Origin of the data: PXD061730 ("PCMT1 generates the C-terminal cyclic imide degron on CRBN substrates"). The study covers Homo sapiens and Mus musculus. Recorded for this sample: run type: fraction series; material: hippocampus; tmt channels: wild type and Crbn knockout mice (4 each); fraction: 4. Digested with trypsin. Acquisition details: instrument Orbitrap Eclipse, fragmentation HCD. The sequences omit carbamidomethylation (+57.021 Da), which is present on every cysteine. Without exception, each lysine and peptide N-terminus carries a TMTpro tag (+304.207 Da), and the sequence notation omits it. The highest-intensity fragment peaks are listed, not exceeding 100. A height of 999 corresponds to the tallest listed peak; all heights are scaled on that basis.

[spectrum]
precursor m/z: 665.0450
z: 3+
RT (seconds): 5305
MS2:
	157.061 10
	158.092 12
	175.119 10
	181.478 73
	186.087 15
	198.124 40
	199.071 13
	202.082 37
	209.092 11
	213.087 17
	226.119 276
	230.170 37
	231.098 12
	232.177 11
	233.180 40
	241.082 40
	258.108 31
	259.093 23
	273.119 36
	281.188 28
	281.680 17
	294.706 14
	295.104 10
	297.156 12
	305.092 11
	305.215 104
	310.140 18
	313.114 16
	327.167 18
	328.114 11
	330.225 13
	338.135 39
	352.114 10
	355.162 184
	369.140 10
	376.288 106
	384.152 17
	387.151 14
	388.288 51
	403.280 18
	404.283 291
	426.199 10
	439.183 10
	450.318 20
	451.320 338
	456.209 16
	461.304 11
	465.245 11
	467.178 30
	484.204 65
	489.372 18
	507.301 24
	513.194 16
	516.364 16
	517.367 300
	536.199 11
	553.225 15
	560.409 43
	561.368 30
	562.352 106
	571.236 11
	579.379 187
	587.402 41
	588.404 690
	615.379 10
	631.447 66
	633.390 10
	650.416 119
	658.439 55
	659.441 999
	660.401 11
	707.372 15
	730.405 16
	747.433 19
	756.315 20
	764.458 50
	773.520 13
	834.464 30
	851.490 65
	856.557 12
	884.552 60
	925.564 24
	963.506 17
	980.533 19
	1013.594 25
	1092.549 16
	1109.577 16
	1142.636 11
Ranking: {"VLAAPQEESNAQK": "99%"}
Calculated mass: 1992.1137 Da
Precursor mass error: -0.3 ppm
Intensity explained: 84%
Backbone bonds with an ion: 11 of 12
Protein match: Lipid droplet-associated hydrolase (Ldah, Q8BVA5)
Protein positions: 94-106
Taxon: Mus musculus
Residues whose order the peaks leave open: P5-Q6
Peak annotations:
NA-CO internal	158.092
NA internal	186.087
PQ-CO internal	198.124
SN internal	202.082
PQ internal	226.119
EE-CO internal	231.098
EE-H2O internal	241.082
QE internal	258.108
EE internal	259.093
SNA internal	273.119
y2-NH3 2+	281.680
APQ internal	297.156
intact tag	305.215
PQE internal	355.162
QEE-H2O internal	369.140
a1	376.288
QEE internal	387.151
b1	404.283
APQE internal	426.199
y1	451.320
PQEE internal	484.204
a2	489.372
b2	517.367
a3	560.409
y2-H2O	561.368
y2-NH3	562.352
PQEES internal	571.236
y2	579.379
b3	588.404
a4	631.447
y3-NH3	633.390
y3	650.416
b4	659.441
y4-NH3	747.433
y4	764.458
y5-NH3	834.464
y5	851.490
a6	856.557
b6	884.552
y6-NH3	963.506
y6	980.533
b7	1013.594
y7-NH3	1092.549
y7	1109.577
b8	1142.636